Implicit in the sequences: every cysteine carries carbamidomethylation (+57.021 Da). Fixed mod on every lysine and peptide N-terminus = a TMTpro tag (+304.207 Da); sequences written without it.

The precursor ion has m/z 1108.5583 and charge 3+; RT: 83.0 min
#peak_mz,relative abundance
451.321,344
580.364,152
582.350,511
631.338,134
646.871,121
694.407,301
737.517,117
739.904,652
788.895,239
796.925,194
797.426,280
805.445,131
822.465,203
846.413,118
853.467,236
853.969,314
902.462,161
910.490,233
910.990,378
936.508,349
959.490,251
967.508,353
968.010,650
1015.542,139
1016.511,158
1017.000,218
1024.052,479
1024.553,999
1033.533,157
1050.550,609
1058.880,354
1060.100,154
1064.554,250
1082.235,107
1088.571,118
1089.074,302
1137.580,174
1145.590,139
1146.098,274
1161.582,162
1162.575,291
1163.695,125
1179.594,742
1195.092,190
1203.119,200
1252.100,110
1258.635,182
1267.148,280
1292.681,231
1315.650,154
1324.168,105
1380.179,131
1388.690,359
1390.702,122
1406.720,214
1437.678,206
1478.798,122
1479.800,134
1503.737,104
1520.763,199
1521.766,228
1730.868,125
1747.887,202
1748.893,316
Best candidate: KELS[+79.9663]DEADNLNNIENNQNEK
Assignment confidence: firm
Elemental formula: C117[13C]21H227N32[15N]6O53P | Mass error: +0.9 ppm | Bond coverage: 14 of 19 | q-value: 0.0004 | Taxon: Plasmodium falciparum | Measured neutral mass: 3322.653 Da | Order not shown by the fragments: E2-D5, A7-D8, N9-L10
Peak assignments:
y1+: 451.321
y2+: 580.364
y3+: 694.407
y4+: 822.465
y5+: 936.508
y6+: 1050.550
y7+: 1179.594
y8+: 1292.681
y9+: 1406.720
y10+: 1520.763
y12+: 1747.887
b1+: 737.517
b5++: 631.338
b6+: 1390.702
b8++: 788.895
b10++: 902.462
y4-NH3+: 805.445
y6-NH3+: 1033.533
y7-H2O+: 1161.582
y7-NH3+: 1162.575
y10-NH3+: 1503.737
y12-NH3+: 1730.868
b5-H3PO4+: 1163.695
b5-H3PO4++: 582.350
b6-H3PO4++: 646.871
b8-H3PO4+: 1478.798
b8-H3PO4++: 739.904
b9-H3PO4++: 796.925
b10-H3PO4++: 853.467
b11-H3PO4++: 910.490
b12-H3PO4++: 967.508
b13-H3PO4++: 1024.052
b14-H3PO4++: 1088.571
b15-H3PO4++: 1145.590
b9-H3PO4++ isotope: 797.426
b10-H3PO4++ isotope: 853.969
b11-H3PO4++ isotope: 910.990
b12-H3PO4++ isotope: 968.010
b13-H3PO4++ isotope: 1024.553
b14-H3PO4++ isotope: 1089.074
b15-H3PO4++ isotope: 1146.098
b8-H3PO4+ isotope: 1479.800
y10+ isotope: 1521.766
y12+ isotope: 1748.893

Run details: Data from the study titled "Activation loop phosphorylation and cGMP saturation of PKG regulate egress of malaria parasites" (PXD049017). The sample was sourced from Plasmodium falciparum 3D7. Experimental condition: strain: 3D7; material: schizonts; treatment: compound 2 for 2 h then washout for 15 min; extract: phosphopeptides (SMOAC TiO2 and Fe-NTA), high pH reversed-phase fraction; tmt mix: PKG-GFP control, pkg T695A and pkg T695E lines (rapamycin treated), 3 biological x 2 technical replicates; fraction: 4. The digesting enzyme was trypsin. The fragmentation method was CID, and the measurements were made on Orbitrap Eclipse.